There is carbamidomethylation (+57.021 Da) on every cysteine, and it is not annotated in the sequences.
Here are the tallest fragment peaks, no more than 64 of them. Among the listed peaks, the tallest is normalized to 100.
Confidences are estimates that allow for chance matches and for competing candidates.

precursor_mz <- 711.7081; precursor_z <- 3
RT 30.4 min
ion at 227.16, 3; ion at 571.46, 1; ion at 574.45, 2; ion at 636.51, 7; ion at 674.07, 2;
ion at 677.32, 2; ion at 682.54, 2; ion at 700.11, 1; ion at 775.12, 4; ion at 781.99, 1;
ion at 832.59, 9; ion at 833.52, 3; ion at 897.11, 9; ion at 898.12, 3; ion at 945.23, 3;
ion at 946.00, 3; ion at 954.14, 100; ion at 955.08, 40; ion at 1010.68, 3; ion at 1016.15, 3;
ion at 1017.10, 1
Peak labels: 227.16 [b2] | 571.46 [y5] | 574.45 [y10++] | 636.51 [y17+++] | 775.12 [y14++] | 832.59 [y15++] | 897.11 [y16++] | 954.14 [y17++] | 1010.68 [y18++]
Matches:
* LINEDNASEFKEGDILVVK, 90%
Molecular formula: C94H153N23O33
Calculated mass: 2132.1001 Da
Intensity explained: 68%
Bond coverage: 7 of 18
Protein's organism: Eubacterium limosum
Residues whose order the peaks leave open: N6-E9, F10-D14, I15-K19

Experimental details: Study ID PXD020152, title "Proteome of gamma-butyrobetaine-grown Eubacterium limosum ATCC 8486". Origin (species): Eubacterium limosum. Experimental condition: strain: ATCC 8486; genome: CP019962.1; material: cells; treatment: gamma-butyrobetaine as growth substrate; dose: 50 mM; medium: defined anaerobic low salt medium. The enzyme used for digestion was trypsin. Source instrument: Orbitrap Fusion. Fragment m/z values are accurate only to about 0.5.